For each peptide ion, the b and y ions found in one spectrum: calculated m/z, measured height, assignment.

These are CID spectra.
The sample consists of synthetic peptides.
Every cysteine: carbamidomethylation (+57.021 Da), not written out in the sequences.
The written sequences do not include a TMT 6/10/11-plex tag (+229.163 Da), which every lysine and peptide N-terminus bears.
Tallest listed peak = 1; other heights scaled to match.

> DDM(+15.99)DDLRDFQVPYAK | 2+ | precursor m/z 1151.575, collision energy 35
376.276[0.200] y_1+
447.313[0.100] y_2+
460.224[0.200] b_2+
707.429[1.000] y_4+
722.286[0.100] b_4+
733.422[0.700] y_10++
790.935[0.400] y_11++
806.497[0.100] y_5+
837.313[0.400] b_5+
848.449[0.100] y_12++
921.966[0.600] y_13++
963.941[0.300] b_14++
979.480[0.800] y_14++
1081.624[0.600] y_7+
1106.499[0.100] b_7+
1196.651[0.100] y_8+
1221.526[0.200] b_8+
1465.836[1.000] y_10+
1580.863[0.400] y_11+
1595.721[0.300] b_11+

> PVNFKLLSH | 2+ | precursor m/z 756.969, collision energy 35
243.109[0.010] y_2+
426.291[0.060] b_2+
469.277[0.010] y_4+
522.834[0.110] b_5++
540.334[0.050] b_3+
579.376[0.320] b_6++
635.918[0.730] b_7++
679.434[1.000] b_8++
687.403[0.050] b_4+
826.535[0.050] y_5+
973.603[0.050] y_6+
1044.661[0.050] b_5+
1087.646[0.080] y_7+
1157.745[0.040] b_6+
1186.715[0.020] y_8+
1270.829[0.060] b_7+
1357.861[0.150] b_8+

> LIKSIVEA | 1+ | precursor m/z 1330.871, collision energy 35
456.338[0.120] b_2+
813.596[0.920] b_3+
875.540[0.330] y_6+
900.628[0.830] b_4+
988.624[0.300] y_7+
1013.712[1.000] b_5+
1112.781[0.780] b_6+
1241.823[0.510] b_7+

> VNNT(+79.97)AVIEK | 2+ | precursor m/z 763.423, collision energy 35
329.239[0.110] b_1+
359.239[0.010] y_4++
376.276[0.470] y_1+
443.282[0.090] b_2+
505.318[0.280] y_2+
557.324[0.160] b_3+
599.308[0.040] y_8++
618.402[0.600] y_3+
717.471[0.270] y_4+
738.339[0.080] b_4+
788.508[1.000] y_5+
809.376[0.020] b_5+
908.444[0.350] b_6+
969.522[0.020] y_6+
1021.528[0.140] b_7+
1083.565[0.030] y_7+
1150.571[0.240] b_8+
1197.608[0.110] y_8+

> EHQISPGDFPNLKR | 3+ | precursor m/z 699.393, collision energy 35
248.639[0.027] b_2++
359.213[0.054] b_1+
428.782[0.054] y_5++
496.272[0.054] b_2+
502.316[1.000] y_6++
547.277[0.027] b_8++
624.330[0.081] b_3+
636.867[0.054] y_9++
645.461[0.027] y_3+
669.338[0.027] b_10++
680.383[0.108] y_10++
726.359[0.027] b_11++
736.925[0.054] y_11++
737.414[0.108] b_4+
782.901[0.054] b_12++
800.954[0.054] y_12++
824.446[0.054] b_5+
856.557[0.027] y_5+
869.484[0.108] y_13++
961.530[0.081] b_13++
1003.625[0.054] y_6+
1093.548[0.406] b_8+

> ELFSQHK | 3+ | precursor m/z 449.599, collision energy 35
257.171[0.720] y_2++
321.200[0.020] y_3++
359.213[0.090] b_1+
364.716[0.110] y_4++
376.276[1.000] y_1+
438.250[0.700] y_5++
472.297[0.420] b_2+
486.261[0.190] b_6++
494.793[0.270] y_6++
513.335[0.780] y_2+
619.365[0.410] b_3+
641.393[0.020] y_3+
706.397[0.230] b_4+
728.425[0.020] y_4+
834.456[0.430] b_5+

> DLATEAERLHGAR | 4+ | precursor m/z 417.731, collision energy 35
175.119[0.032] y_1+
220.622[0.021] y_4++
237.145[0.063] y_6+++
303.178[0.126] y_3+
303.839[0.242] y_8+++
345.197[0.105] b_1+
346.853[0.147] y_9+++
355.214[0.232] y_6++
380.535[0.758] y_10+++
404.214[0.084] y_11+++
419.736[0.032] y_7++
440.236[0.095] y_4+
441.909[0.021] y_12+++
455.254[1.000] y_8++
455.916[0.684] b_10+++
458.281[0.347] b_2+
474.923[0.021] b_11+++
498.602[0.032] b_12+++
519.776[0.937] y_9++
529.318[0.568] b_3+
553.320[0.042] y_5+
558.298[0.011] b_8++
570.299[0.705] y_10++
605.818[0.053] y_11++
614.840[0.053] b_9++
630.366[0.116] b_4+
759.409[0.032] b_5+

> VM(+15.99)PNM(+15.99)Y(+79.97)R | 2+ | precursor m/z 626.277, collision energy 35
175.119[0.010] y_1+
329.239[0.570] b_1+
418.149[0.030] y_2+
462.161[0.020] y_6++
476.274[0.960] b_2+
565.184[0.050] y_3+
573.327[0.080] b_3+
679.227[0.070] y_4+
687.370[0.100] b_4+
776.280[1.000] y_5+
834.405[0.120] b_5+
923.315[0.320] y_6+
1077.435[0.120] b_6+

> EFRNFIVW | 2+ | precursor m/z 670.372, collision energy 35
205.097[0.030] y_1+
304.166[0.050] y_2+
359.213[0.070] b_1+
388.716[0.040] b_4++
462.250[0.170] b_5++
506.281[0.030] b_2+
518.792[0.590] b_6++
568.327[1.000] b_7++
662.382[0.180] b_3+
923.494[0.030] b_5+
981.531[0.060] y_7+
1036.578[0.130] b_6+
1135.646[0.100] b_7+